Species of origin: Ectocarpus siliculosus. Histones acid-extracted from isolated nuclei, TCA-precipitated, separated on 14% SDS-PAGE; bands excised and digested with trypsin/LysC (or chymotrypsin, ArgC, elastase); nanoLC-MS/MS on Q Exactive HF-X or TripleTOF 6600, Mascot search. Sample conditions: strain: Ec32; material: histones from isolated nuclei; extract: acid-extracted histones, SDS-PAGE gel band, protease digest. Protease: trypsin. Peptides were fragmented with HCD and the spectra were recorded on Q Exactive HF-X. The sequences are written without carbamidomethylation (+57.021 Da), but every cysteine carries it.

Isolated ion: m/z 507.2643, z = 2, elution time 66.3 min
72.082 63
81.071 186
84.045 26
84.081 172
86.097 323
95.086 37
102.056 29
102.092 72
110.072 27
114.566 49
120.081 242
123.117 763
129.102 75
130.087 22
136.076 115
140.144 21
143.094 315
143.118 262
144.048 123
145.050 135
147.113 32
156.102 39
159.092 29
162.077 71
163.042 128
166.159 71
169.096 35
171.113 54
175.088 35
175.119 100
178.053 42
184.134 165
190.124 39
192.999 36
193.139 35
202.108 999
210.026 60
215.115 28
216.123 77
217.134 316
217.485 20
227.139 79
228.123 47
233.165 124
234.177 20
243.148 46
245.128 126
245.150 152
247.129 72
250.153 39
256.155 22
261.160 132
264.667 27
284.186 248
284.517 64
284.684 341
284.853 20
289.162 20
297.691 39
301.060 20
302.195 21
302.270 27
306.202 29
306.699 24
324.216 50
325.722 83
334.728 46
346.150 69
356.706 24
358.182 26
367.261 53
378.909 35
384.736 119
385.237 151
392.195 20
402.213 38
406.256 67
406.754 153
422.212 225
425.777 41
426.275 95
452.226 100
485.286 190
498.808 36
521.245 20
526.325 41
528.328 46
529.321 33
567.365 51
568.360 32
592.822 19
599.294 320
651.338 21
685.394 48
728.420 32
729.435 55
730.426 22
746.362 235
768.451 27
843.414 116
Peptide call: GLPFFYNR (99%)
Mods: none | Backbone bonds with an ion: 6 of 7 | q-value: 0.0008 | From protein: Thioredoxin domain-containing protein (Esi_0094_0038, D7G910) | Location: 105-112 | Organism: Ectocarpus siliculosus
Peak assignments: imm. L/I (86.097), imm. F (120.081), imm. Y (136.076), a2 (143.118), b2 (171.113), y1 (175.119), b3-18 (250.153), y2 (289.162), internal PFF (392.195), y6(2+) (422.212), y3 (452.226), y4 (599.294), y5 (746.362), y6 (843.414)